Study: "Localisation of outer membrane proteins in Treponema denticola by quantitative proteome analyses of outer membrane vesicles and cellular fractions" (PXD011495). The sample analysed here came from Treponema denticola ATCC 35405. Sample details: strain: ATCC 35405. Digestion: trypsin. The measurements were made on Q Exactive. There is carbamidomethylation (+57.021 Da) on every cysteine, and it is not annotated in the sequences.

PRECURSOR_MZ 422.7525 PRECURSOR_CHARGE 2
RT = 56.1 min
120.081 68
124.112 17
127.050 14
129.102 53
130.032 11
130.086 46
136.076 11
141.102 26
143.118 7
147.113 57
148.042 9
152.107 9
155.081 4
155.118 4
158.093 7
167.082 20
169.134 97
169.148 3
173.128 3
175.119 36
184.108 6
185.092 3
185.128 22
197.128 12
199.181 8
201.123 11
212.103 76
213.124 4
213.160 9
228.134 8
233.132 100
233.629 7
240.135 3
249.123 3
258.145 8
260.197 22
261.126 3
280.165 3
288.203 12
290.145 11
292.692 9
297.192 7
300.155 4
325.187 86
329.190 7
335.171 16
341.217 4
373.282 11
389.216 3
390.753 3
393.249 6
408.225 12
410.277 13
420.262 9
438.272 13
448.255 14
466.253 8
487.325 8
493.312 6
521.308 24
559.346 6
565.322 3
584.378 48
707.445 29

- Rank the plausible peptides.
  M(ox)LPNLLK, 0.99

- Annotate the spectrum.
  233.132 (a2), 325.187 (internal-LPN), 147.113 (y1), 129.102 (y1-H2O), 584.378 (y5), 130.086 (y1-NH3), 521.308 (b5-CH4SO), 260.197 (y2), 438.272 (internal-LPNL), 408.225 (b4-CH4SO), 197.128 (b2-CH4SO), 373.282 (y3), 292.692 (y5 2+), 487.325 (y4), 341.217 (internal-NLL), 261.126 (b2), 390.753 (p-CH4SO 2+)

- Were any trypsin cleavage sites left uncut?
  None present.

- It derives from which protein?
  Alanine--tRNA ligase (alaS, P61708), residues 382 to 388.

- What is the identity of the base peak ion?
  What appears at m/z 233.132 is a2, namely the first 2 residues (ML), charge 1+, minus CO.